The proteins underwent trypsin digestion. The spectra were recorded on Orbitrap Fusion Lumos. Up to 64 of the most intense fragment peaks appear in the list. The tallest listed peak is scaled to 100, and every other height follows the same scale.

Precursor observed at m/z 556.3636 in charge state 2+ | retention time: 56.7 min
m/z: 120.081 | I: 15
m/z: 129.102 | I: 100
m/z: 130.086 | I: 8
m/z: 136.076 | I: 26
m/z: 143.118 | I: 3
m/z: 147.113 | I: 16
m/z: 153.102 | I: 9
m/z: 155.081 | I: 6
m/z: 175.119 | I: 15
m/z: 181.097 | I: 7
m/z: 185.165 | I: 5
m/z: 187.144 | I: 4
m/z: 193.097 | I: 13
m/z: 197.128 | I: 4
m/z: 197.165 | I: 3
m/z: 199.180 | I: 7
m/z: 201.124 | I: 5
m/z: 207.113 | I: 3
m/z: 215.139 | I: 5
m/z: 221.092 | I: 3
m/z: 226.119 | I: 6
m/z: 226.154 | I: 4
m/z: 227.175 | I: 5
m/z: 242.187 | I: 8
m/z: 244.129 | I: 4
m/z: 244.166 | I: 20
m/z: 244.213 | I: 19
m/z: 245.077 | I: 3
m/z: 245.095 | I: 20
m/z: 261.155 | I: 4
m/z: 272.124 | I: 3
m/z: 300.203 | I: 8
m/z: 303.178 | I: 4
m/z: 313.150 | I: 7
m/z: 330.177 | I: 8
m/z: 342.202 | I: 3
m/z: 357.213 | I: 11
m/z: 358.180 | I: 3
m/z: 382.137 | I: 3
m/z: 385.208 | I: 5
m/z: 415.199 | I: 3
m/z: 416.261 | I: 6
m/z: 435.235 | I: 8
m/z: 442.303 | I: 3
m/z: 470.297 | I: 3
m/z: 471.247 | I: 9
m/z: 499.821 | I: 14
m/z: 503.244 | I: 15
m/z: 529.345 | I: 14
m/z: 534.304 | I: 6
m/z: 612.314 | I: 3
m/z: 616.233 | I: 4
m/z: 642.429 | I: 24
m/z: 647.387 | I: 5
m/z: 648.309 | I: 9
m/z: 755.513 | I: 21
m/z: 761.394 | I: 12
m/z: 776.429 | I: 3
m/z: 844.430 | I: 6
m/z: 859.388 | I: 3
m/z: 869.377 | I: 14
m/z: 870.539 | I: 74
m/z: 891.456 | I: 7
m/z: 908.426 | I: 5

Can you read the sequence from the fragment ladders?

Taking the precursor at m/z 556.3636 with its charge of 2+, we get a neutral mass of 1110.713 Da.

Here is the y series, read from the C-terminus and starting from water plus a proton (19.018):
y1 175.119: +156.101 = R
y2 303.178: +128.059 = Q
y3 416.261: +113.083 = L/I
y4 529.345: +113.084 = L/I
y5 642.429: +113.084 = L/I
y6 755.513: +113.084 = L/I
y7 870.539: +115.026 = D
How far from the last y ion to MH+? 241.18 = a gap (could be K + L/I, in either order)

For the b series, read from the N-terminus and start from a proton (1.007):
b2 242.187: +241.180 = a gap (could be K + L/I, in either order)
b3 357.213: +115.026 = D
b4 470.297: +113.084 = L/I

From these steps alone: [241.180 Da]DLLLLQR. Each L may be isoleucine.

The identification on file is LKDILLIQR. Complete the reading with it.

LK accounts for the 241.180 gap (calc. 241.179).
Peptide mass: 1110.712 Da (calculated).

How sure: high
Labelled peaks:
y1 175.119
b2 242.187
y2 303.178
internal DIL 342.202
b3 357.213
y3 416.261
a4 442.303
b4 470.297
y8(2+) 499.821
y4 529.345
y5 642.429
y6 755.513
y7 870.539